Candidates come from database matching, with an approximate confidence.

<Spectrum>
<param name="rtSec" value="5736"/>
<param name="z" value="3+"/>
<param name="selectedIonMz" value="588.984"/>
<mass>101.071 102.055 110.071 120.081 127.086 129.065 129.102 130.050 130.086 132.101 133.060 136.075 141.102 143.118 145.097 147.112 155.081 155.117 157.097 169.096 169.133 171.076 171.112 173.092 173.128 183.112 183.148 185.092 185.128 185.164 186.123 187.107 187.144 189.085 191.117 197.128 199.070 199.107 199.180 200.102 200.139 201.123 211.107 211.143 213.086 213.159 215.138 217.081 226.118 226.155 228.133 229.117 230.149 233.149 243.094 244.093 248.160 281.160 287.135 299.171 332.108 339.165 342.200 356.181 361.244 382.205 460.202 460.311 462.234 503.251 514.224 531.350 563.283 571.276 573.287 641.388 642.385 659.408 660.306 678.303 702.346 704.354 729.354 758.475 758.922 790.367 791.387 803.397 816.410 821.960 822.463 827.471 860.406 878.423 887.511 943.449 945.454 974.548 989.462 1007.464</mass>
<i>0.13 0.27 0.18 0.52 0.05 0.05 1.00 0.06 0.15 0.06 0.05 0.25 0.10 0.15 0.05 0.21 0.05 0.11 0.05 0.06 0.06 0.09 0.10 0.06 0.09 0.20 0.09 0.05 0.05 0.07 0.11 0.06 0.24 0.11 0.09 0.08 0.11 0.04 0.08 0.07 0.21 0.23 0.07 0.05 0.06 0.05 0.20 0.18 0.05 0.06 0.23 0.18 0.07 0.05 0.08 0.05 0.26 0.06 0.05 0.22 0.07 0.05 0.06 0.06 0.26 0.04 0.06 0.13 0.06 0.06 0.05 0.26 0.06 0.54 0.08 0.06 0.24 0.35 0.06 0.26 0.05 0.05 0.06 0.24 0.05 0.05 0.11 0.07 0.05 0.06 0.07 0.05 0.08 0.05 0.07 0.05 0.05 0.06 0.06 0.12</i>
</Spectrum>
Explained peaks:
- 147.11: y1 +K
- 248.16: y2 +T
- 361.24: y3 +L
- 460.31: y4 +V
- 531.35: y5 +A
- 659.41: y6 +Q
- 758.48: y7 +V
- 887.51: y8 +E
- 974.55: y9 +S
- 462.23: b4
- 563.28: b5 +T
- 678.30: b6 +D
- 791.39: b7 +L
- 878.42: b8 +S
- 1007.46: b9 +E
- 129.10: y1-H2O
- 130.09: y1-NH3
- 230.15: y2-H2O
- 642.39: y6-NH3
- 860.41: b8-H2O
- 989.46: b9-H2O
- 191.12: a2
- 299.17: internal VQA
- 332.11: internal DTD
- 460.20: internal KDTD
- 101.07: imm Q
- 102.06: imm E
- 120.08: imm F
Call: FAKDTDLSEVQAVLTK
Chance of being right: 99%
Matched intensity: 45%
Protein: Uncharacterized protein YozO (yozO, O31847)
Position in protein: 95-110
Protein's organism: Bacillus subtilis
Termini: one end was not made by the enzyme
Order taken from the database: F1-D4

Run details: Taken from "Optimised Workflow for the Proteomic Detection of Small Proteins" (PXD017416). This one is from Bacillus subtilis subsp. subtilis str. 168. Sample conditions: strain: 168 trp+; material: cells (intracellular proteins); extract: Lys-C digest; method: Q Exactive, HCD. The method of fragmentation was HCD.